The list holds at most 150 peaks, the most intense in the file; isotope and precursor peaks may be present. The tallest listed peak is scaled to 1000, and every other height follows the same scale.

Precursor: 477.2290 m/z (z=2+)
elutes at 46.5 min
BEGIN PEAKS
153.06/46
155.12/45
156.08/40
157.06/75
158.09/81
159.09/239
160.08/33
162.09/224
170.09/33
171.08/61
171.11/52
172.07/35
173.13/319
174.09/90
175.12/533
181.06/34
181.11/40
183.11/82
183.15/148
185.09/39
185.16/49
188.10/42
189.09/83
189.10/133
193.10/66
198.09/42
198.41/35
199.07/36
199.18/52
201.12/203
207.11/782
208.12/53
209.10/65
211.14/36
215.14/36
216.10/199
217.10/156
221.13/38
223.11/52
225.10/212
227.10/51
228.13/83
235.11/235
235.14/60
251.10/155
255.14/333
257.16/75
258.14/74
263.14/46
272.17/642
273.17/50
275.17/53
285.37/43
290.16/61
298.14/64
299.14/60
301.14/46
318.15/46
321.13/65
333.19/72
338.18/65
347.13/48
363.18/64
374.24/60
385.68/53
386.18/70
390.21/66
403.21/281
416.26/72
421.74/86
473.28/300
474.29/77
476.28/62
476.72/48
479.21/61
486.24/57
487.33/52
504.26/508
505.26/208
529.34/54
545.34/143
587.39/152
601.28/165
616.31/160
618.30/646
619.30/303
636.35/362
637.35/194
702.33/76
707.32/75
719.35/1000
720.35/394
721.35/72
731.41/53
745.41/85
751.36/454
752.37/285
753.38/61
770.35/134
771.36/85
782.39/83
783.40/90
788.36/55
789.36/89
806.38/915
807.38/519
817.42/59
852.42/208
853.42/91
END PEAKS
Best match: FSTNTMPR, high
Chemical formula: C40H64N12O13S | Intensity explained: 52% | Bond coverage: 7 of 7 | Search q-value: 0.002 | Residues whose order the peaks leave open: none
Peak identities: 175.12 = y1; 272.17 = y2; 403.21 = y3; 504.26 = y4; 618.30 = y5; 719.35 = y6; 806.38 = y7; 235.11 = b2; 158.09 = y1-17; 255.14 = y2-17; 386.18 = y3-17; 486.24 = y4-18; 301.14 = y5-17^2; 702.33 = y6-17; 217.10 = b2-18; 318.15 = b3-18; 207.11 = a2; 171.08 = internal-ST-18; 188.10 = internal-TN-28; 189.09 = internal-ST; 198.09 = internal-TN-18; 216.10 = internal-TN; 208.12 = a2+i; 273.17 = y2+i; 505.26 = y4+i; 619.30 = y5+i; 720.35 = y6+i; 807.38 = y7+i

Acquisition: Enzymatic digestion was performed using trypsin. The spectra were recorded on Q Exactive.